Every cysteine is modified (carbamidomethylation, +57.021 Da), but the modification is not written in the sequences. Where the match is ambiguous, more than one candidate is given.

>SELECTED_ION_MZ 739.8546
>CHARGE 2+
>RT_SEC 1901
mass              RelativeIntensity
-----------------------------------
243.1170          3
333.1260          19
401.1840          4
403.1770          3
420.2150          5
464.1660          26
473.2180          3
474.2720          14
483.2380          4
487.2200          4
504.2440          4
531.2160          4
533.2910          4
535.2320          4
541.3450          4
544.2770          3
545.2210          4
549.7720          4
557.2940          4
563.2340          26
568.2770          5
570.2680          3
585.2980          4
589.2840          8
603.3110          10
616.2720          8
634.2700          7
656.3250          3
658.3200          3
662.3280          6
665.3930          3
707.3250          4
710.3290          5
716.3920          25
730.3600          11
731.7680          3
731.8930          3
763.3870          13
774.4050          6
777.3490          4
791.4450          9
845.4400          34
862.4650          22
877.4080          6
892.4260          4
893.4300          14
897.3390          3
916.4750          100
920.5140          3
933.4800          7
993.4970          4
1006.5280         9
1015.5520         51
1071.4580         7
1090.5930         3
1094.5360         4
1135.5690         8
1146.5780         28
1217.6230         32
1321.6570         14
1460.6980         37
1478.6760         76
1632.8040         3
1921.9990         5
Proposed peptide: TCAMVAEIEAIDR (very strong)
Mods: only the fixed ones | Molecular formula: C60H103N17O22S2 | Calculated mass: 1477.6905 Da | Precursor mass error: +2.8 ppm | Bond coverage: 8 of 12 | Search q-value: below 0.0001
Ion assignments: 333.13 is b3; 464.17 is b4; 474.27 is y4; 545.22 is b5-H2O; 563.23 is b5; 585.30 is y5-H2O; 603.31 is y5; 634.27 is b6; 716.39 is y6; 845.44 is y7; 916.48 is y8; 1015.55 is y9; 1146.58 is y10; 1217.62 is y11

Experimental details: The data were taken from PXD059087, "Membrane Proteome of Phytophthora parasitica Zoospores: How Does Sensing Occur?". The sample comes from Phytophthora nicotianae. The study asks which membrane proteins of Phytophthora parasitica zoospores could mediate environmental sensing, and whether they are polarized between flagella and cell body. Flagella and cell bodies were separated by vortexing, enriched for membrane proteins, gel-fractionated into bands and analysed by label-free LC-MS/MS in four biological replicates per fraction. Digestion protease: trypsin. For these measurements the instrument was timsTOF Pro.